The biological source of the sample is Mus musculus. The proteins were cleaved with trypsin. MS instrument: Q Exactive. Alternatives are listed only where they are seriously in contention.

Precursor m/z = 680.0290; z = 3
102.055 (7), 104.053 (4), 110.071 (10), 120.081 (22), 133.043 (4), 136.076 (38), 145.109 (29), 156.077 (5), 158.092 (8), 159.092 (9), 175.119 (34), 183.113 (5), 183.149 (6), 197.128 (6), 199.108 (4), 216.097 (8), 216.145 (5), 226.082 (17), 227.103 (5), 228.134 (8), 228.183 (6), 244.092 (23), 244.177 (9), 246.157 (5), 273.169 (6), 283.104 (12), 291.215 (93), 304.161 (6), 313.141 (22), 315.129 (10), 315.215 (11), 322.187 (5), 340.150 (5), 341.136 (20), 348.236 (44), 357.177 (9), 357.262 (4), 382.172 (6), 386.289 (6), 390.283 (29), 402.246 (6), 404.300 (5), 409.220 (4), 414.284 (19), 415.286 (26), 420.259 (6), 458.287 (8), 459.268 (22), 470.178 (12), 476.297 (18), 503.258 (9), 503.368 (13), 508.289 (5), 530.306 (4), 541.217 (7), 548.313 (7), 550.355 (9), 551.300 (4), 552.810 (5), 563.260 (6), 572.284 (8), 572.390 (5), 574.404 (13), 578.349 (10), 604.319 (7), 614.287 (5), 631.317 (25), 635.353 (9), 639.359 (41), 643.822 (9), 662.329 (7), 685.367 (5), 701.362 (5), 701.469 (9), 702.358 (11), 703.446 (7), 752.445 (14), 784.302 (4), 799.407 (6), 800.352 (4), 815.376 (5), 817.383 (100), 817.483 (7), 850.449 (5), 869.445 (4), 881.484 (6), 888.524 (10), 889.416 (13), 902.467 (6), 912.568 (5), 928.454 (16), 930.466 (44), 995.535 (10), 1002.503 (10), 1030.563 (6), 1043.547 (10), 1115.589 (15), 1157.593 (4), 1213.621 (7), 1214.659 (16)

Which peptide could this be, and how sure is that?
(itraq4)-QTEQADLINELYQGK(itraq4)
Probability: 99%

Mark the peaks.
817.383 → b6
291.215 → y1
348.236 → y2
930.466 → b7
639.359 → y4
136.076 → imm(Y)
145.109 → whole tag
631.317 → b4
459.268 → y3-17
476.297 → y3
752.445 → y5
702.358 → b5
1043.547 → b8
315.129 → internal QAD
995.535 → y7
503.258 → b3
357.177 → internal INE
458.287 → y3-18
102.055 → imm(E)
273.169 → b1
902.467 → a7
881.484 → y6
614.287 → b4-17
800.352 → b6-17
1157.593 → b9

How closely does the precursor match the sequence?
The calculated m/z comes out at 680.0280, for an error of +1.4 ppm.

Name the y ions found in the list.
y1, y2, y3, y4, y5, y6 and y7.